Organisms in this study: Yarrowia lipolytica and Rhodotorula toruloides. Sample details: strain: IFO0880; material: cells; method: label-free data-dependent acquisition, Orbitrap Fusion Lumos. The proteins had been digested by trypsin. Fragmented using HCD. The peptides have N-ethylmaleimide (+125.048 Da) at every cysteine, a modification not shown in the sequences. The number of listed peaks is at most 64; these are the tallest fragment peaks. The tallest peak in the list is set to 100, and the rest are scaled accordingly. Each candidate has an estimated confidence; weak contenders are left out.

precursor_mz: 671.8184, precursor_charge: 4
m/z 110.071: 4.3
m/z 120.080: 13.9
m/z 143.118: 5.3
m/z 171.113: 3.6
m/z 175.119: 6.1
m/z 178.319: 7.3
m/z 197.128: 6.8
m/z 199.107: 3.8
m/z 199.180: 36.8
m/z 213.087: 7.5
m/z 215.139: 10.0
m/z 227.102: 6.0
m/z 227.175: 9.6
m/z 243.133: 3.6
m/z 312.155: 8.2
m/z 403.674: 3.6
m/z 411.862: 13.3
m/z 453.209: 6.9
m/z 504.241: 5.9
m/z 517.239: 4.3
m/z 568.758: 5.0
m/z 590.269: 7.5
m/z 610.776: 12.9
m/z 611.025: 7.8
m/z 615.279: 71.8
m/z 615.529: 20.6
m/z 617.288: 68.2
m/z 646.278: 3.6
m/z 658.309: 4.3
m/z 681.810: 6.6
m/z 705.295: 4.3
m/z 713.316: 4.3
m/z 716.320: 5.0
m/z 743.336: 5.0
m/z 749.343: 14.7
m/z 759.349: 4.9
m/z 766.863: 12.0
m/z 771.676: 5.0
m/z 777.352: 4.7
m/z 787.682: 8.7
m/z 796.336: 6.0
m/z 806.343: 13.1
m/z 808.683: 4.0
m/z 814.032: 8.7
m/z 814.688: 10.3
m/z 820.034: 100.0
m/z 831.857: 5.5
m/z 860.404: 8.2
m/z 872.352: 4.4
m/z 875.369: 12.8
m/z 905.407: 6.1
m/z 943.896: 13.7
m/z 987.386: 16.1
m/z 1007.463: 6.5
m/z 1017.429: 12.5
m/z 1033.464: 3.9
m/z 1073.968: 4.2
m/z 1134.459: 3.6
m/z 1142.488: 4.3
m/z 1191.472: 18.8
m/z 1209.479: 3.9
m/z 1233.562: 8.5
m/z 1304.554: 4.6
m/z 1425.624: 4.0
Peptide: LIPDVIFHSAGQDEEQVTDHYDR
Confidence in the match: tentative, 60%
Other contenders: LIPDVLFHSAGQDEEQVTDHYDR (doubtful, 35%)
Measured neutral mass: 2683.244 Da
What each peak is, taking the likeliest candidate: immonium H 110.071 | immonium F 120.080 | y1 175.119 | a2 199.180 | PD internal 213.087 | b2 227.175 | PDV internal 312.155 | y6²⁺ 403.674 | y3 453.209 | y8²⁺ 517.239 | y4 590.269 | y21⁴⁺ 615.279 | y21⁴⁺ iso1 615.529 | y10²⁺ 646.278 | y5 705.295 | y18³⁺ 716.320 | y19³⁺ 749.343 | y20³⁺ 787.682 | y13²⁺ 796.336 | y6 806.343 | y21³⁺ 820.034 | y14²⁺ 831.857 | y15²⁺ 875.369 | y7 905.407 | y16²⁺ 943.896 | y17²⁺ 1017.429 | y8 1033.464 | y18²⁺ 1073.968